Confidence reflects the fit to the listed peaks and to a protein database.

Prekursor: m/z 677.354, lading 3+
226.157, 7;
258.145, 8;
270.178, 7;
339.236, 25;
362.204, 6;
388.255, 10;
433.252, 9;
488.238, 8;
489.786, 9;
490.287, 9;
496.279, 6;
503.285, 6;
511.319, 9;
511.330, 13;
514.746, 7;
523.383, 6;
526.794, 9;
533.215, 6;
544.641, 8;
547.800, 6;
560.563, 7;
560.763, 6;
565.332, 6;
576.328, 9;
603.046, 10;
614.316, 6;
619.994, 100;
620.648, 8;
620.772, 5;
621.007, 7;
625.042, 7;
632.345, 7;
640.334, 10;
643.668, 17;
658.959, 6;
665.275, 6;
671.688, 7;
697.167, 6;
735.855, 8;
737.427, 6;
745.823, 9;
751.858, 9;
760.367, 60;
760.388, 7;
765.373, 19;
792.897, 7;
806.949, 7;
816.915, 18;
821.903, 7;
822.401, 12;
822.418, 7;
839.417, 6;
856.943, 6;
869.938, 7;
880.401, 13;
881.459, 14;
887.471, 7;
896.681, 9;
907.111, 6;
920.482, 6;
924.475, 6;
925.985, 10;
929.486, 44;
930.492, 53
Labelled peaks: y2-NH3 (258.15) | y3 (388.26) | y4 (503.29) | b5 (511.32) | internal PKIPE (565.33) | y16+++ (619.99) | internal PEGEKV (640.33) | y17+++ (643.67) | p-NH3+++ (671.69) | b7 (737.43) | y13-NH3++ (751.86) | y13++ (760.37) | y6 (765.37) | y14++ (816.92) | b15++ (821.90) | b15++ iso1 (822.40) | b16-NH3++ (869.94) | y7 (880.40) | y16-H2O++ (920.48) | y16++ (929.49)
Peptide: TAPKIPEGEKVDFDDIQK (strong)
Modifications: none
Monoisotopic mass: 2029.0368 Da
Intensity explained: 49%
Backbone bonds with an ion: 9 of 17
Source protein: Troponin T, fast skeletal muscle (Tnnt3, Q9QZ47)
Position in protein: 58-75
Precursor neutral mass: 2029.040 Da

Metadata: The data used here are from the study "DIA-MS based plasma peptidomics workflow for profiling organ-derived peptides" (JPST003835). The biological source of the sample is Mus musculus. Sample details: material: plasma; extract: endogenous peptide extract. No protease digestion was performed before the peptides were measured. For these measurements the instrument was timsTOF HT.